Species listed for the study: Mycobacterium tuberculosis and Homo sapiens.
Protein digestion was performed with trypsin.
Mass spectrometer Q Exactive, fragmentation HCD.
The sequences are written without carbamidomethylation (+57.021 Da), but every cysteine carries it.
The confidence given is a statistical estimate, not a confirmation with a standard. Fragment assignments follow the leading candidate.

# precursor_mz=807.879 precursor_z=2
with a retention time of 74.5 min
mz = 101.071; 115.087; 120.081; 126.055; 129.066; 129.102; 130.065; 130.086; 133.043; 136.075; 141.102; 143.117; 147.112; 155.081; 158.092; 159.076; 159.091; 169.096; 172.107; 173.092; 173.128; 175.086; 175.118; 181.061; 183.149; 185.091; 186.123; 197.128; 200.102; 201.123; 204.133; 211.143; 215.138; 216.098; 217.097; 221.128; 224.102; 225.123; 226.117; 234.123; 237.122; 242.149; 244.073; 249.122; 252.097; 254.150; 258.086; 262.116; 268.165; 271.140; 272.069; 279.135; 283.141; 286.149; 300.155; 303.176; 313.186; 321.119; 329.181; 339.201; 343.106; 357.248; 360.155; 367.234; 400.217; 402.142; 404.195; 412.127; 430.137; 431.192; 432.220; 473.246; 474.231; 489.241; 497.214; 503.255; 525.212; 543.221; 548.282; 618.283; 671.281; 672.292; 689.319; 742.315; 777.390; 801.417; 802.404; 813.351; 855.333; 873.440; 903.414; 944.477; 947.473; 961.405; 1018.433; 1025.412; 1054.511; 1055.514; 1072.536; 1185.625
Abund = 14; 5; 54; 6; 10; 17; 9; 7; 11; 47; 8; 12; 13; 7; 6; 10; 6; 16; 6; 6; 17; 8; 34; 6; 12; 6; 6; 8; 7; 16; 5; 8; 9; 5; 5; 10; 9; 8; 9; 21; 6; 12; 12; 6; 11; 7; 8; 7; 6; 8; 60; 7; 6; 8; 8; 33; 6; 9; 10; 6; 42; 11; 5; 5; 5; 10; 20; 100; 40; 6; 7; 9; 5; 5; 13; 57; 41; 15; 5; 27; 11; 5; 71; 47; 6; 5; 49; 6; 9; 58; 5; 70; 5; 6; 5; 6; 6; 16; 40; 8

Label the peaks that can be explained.
412.13 [b4-H2O], 689.32 [y6], 944.48 [y9], 272.07 [b2], 873.44 [y8], 503.26 [y4], 802.40 [y7], 742.32 [b7], 343.11 [b3], 525.21 [b5-H2O], 430.14 [b4], 1072.54 [y10], 175.12 [y1], 303.18 [y2], 618.28 [y5], 173.13 [internal SL-CO], 1055.51 [y10-NH3], 201.12 [internal SL], 543.22 [b5], 101.07 [imm(Q)], 244.07 [a2], 242.15 [internal LQ], 133.04 [imm(C(cam))], 671.28 [b6], 329.18 [internal SLQ], 159.08 [internal AS], 402.14 [a4], 286.15 [y2-NH3], 271.14 [internal QAA], 1185.63 [y11], 300.16 [internal IAD], 432.22 [y3], 200.10 [internal QA], 172.11 [internal QA-CO], 158.09 [y1-NH3], 313.19 [internal LQA], 813.35 [b8], 400.22 [internal ASLQ], 672.29 [y6-NH3]

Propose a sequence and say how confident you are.
(pyro)-QCASLQAAIADAEQR, probability 99%